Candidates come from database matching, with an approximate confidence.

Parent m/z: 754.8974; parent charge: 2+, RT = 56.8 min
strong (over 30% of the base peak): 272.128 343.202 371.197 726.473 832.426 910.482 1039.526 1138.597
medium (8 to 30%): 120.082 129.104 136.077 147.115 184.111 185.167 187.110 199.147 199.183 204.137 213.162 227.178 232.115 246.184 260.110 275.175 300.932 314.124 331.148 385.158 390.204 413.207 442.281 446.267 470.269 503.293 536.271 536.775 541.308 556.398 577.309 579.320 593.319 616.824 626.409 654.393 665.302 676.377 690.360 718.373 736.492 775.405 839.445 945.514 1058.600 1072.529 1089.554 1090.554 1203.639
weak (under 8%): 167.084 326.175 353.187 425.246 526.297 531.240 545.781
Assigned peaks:
m/z 272.13: b3
m/z 1039.53: y9
m/z 343.20: a4
m/z 371.20: b4
m/z 1138.60: y10
m/z 910.48: y8
m/z 129.10: a2
m/z 839.45: y7
m/z 577.31: y5
m/z 147.12: y1
m/z 676.38: y6
m/z 446.27: y4
m/z 136.08: Y immonium
m/z 246.18: y2
m/z 470.27: b5
m/z 353.19: b4-H2O
Proposed peptides: {"VGDVVEAYVMAEVK": "99%"}
PTMs: none
Calculated monoisotopic mass: 1507.7592 Da
Bond coverage: 10 of 13
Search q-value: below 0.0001
Observed mass: 1507.780 Da
Apparently also in the isolation window: QMAAFKPDTVILLGGGSALDAGK (3+, m/z 754.08): y2 204.14, b2 260.11, y3 275.18, b3 331.15, y4 390.20, y9 775.41, y10 832.43, y11 945.51, y12 1058.60, b10 1089.55

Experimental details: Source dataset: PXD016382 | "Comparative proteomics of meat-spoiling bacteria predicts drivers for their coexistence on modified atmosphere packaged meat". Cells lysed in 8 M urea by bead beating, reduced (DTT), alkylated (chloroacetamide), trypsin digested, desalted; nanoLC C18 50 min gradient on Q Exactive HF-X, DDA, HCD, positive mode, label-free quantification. The sample: material: bacterial cells; medium: meat simulation medium; time: exponential growth phase. enzyme=trypsin. Peptides were fragmented with HCD and the spectra were recorded on Q Exactive HF-X.